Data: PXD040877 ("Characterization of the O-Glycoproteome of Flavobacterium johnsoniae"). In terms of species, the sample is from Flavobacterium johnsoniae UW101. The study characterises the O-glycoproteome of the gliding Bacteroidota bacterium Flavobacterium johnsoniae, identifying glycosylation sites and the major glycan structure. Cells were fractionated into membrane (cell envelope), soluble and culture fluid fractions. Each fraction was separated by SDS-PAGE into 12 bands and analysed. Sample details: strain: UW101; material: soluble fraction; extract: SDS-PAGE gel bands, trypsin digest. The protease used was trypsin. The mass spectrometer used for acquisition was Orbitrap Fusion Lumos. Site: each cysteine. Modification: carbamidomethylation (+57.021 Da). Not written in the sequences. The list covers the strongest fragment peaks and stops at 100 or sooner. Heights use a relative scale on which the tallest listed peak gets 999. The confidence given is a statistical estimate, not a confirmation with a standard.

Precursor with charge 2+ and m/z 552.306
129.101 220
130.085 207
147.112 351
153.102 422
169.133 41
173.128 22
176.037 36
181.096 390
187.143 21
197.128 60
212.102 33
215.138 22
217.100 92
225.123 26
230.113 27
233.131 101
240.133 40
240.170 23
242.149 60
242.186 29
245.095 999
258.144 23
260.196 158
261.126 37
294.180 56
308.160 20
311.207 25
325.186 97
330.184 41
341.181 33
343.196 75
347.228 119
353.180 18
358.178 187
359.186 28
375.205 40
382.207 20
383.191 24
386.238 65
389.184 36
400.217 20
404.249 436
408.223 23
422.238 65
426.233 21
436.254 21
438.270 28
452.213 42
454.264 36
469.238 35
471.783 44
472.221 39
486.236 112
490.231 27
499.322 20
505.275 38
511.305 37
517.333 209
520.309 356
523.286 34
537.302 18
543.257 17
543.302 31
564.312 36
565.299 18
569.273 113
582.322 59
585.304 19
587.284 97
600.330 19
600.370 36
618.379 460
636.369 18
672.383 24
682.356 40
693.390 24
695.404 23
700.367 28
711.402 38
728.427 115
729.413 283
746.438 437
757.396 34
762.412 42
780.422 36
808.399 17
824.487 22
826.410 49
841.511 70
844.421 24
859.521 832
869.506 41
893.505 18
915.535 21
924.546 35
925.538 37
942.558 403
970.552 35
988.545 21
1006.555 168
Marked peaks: 147.11: y1; 260.20: y2; 347.23: y3; 404.25: y4; 517.33: y5; 618.38: y6; 746.44: y7; 859.52: y8; 1006.56: y9; 245.10: b2; 358.18: b3; 486.24: b4; 587.28: b5; 700.37: b6; 757.40: b7; 844.42: b8; 129.10: y1-H2O; 130.09: y1-NH3; 242.19: y2-H2O; 386.24: y4-H2O; 499.32: y5-H2O; 600.37: y6-H2O; 728.43: y7-H2O; 729.41: y7-NH3; 841.51: y8-H2O; 942.56: y9-CH4SO; 988.55: y9-H2O; 181.10: b2-CH4SO; 294.18: b3-CH4SO; 422.24: b4-CH4SO; 523.29: b5-CH4SO; 569.27: b5-H2O; 636.37: b6-CH4SO; 682.36: b6-H2O; 693.39: b7-CH4SO; 780.42: b8-CH4SO; 826.41: b8-H2O; 893.51: b9-CH4SO; 217.10: a2; 330.18: a3; 520.31: precursor-CH4SO++; 543.30: precursor-H2O++; 187.14: internal-TI-CO; 197.13: internal-TI-H2O; 212.10: internal-QT-H2O; 215.14: internal-TI; 230.11: internal-QT; 233.13: internal-M[+15.9949]I-CO; 240.13: internal-IGS-H2O; 242.15: internal-IQ; 258.14: internal-IGS; 261.13: internal-M[+15.9949]I; 325.19: internal-IQT-H2O; 343.20: internal-IQT; 389.18: internal-M[+15.9949]IQ; 400.22: internal-QTIG; 490.23: internal-M[+15.9949]IQT
Best match: PM[+15.9949]IQTIGSLK - confident
Bonds covered: 9 of 9; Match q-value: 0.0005; Protein's organism: Flavobacterium johnsoniae; Observed mass: 1102.597 Da; Cleavage: one end was not made by the enzyme